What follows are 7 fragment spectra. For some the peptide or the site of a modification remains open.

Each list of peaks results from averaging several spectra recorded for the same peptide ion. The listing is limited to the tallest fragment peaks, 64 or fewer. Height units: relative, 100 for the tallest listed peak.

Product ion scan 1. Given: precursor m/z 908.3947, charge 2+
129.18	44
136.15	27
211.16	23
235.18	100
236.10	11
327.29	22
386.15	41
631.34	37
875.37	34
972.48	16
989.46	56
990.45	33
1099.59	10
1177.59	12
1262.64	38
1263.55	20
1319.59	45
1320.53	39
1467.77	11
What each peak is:
y5: 631.34
y7: 875.37
y8: 989.46
y10: 1262.64
y11: 1319.59
b2: 235.18
y1-H2O: 129.18
y8-NH3: 972.48
y8 13C: 990.45
y10 13C: 1263.55
y11 13C: 1320.53
Sequences that fit:
#1 SFDFGSWNDELDQQK (90%)
Mods: none

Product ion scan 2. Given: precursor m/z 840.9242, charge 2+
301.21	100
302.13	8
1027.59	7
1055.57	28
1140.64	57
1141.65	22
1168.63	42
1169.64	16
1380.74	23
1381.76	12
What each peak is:
y3: 301.21
b10: 1055.57
b11: 1168.63
b13: 1380.74
a10: 1027.59
a11: 1140.64
b11 13C: 1169.64
b13 13C: 1381.76
Sequences that fit:
#1 RNNAVNTGNNLPDGPK (60%)

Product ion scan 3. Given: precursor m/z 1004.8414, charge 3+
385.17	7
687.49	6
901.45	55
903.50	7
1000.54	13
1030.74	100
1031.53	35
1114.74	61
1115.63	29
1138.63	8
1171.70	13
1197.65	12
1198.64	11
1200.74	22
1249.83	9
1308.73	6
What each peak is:
y8: 901.45
y9: 1000.54
y20++: 1030.74
y22++: 1114.74
y23++: 1171.70
y24++: 1200.74
y25++: 1249.83
b4: 385.17
Sequences that fit:
#1 SIAIEVGN(deam)PAPGPAGEEDAVHVPVIC(cam)GLSR (90%)
Mods: deamidation on N8 and carbamidomethylation on C26

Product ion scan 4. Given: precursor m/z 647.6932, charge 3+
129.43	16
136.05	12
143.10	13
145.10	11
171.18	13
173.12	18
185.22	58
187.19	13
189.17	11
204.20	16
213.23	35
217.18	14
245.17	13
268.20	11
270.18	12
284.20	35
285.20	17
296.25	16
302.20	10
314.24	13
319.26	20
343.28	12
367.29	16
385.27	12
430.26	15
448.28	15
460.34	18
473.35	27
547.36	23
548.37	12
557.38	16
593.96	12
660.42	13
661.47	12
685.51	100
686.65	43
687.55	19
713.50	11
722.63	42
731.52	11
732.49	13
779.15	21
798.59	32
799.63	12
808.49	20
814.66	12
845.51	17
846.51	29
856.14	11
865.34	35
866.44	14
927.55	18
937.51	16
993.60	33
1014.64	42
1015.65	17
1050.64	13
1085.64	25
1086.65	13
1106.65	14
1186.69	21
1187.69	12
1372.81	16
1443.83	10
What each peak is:
y4: 473.35
y6: 685.51
y6++: 343.28
y7: 798.59
y10: 1085.64
y11: 1186.69
y11++: 593.96
y13: 1372.81
y14: 1443.83
y14++: 722.63
y15++: 779.15
y16++: 814.66
y17++: 865.34
b2: 213.23
b3: 314.24
b4: 385.27
y14-H2O++: 713.50
y17-H2O++: 856.14
b3-H2O: 296.25
b4-H2O: 367.29
a2: 185.22
y8 or b10: 927.55
y9 or b11: 1014.64
y6 13C: 686.65
y7 13C: 799.63
y10 13C: 1086.65
y11 13C: 1187.69
Sequences that fit:
#1 VLTAIAGETASELPDAVRK (99%)
Mods: none

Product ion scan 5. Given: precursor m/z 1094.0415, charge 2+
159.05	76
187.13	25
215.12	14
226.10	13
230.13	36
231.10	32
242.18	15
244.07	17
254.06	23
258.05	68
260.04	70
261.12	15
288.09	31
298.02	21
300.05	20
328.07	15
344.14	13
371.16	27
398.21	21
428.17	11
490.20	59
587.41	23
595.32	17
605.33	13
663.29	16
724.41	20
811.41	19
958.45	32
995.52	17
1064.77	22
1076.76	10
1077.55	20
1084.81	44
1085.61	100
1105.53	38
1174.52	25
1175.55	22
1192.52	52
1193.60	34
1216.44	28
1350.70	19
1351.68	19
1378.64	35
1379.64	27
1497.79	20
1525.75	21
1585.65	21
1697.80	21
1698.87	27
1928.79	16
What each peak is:
y2: 260.04
y4: 490.20
y5: 605.33
y8: 995.52
b2: 254.06
b5: 595.32
b6: 724.41
b7: 811.41
b8: 958.45
b9: 1105.53
b10: 1192.52
b11: 1378.64
b12: 1525.75
b14: 1697.80
y2-H2O: 242.18
y3-H2O: 371.16
b10-H2O: 1174.52
a2: 226.10
parent-H2O++: 1084.81
immonium W: 159.05
b10 13C: 1193.60
b11 13C: 1379.64
b14 13C: 1698.87
Sequences that fit:
#1 RPLVEESFFSWFGDTELK (99%)
Mods: none

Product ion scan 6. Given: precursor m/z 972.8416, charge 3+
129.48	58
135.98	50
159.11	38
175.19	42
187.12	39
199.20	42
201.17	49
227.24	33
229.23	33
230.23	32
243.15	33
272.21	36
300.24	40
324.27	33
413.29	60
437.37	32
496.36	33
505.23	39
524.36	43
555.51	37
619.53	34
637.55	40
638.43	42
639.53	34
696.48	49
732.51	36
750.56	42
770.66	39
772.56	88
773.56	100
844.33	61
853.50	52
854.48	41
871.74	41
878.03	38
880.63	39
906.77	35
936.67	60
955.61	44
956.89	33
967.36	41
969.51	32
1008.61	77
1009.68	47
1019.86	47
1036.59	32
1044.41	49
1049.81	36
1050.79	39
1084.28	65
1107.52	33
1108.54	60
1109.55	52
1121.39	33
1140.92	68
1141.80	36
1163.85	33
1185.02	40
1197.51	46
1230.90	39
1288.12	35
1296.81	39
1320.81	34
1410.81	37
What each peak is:
y1: 175.19
y2: 272.21
y6: 773.56
y9: 1108.54
y11: 1296.81
y15++: 878.03
y18++: 1019.86
y19++: 1084.28
y20++: 1140.92
y21++: 1197.51
y22+++: 844.33
b2: 201.17
b5: 524.36
b6: 637.55
b7: 750.56
b9: 936.67
b10: 1049.81
immonium W: 159.11
y9 13C: 1109.55
Sequences that fit:
#1 SLSVHLIEGIIDEVDSTVHVSWVQ(deam)PR (99%)
Mods: deamidation on Q24

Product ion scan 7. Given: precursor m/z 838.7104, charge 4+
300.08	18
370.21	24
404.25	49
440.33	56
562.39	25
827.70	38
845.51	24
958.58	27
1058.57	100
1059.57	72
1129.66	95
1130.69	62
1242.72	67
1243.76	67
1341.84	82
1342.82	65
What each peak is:
y5: 562.39
y9: 1058.57
y10: 1129.66
y11: 1242.72
y12: 1341.84
y16++: 827.70
y9 13C: 1059.57
y10 13C: 1130.69
y12 13C: 1342.82
Sequences that fit:
#1 SDLPTAAVLAQSAFGVAVAAAVVIAGYLYEASKK (60%)

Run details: Taxon: Zea mays. The fragmentation method was HCD. MS2 resolution: low (0.5 m/z tolerance).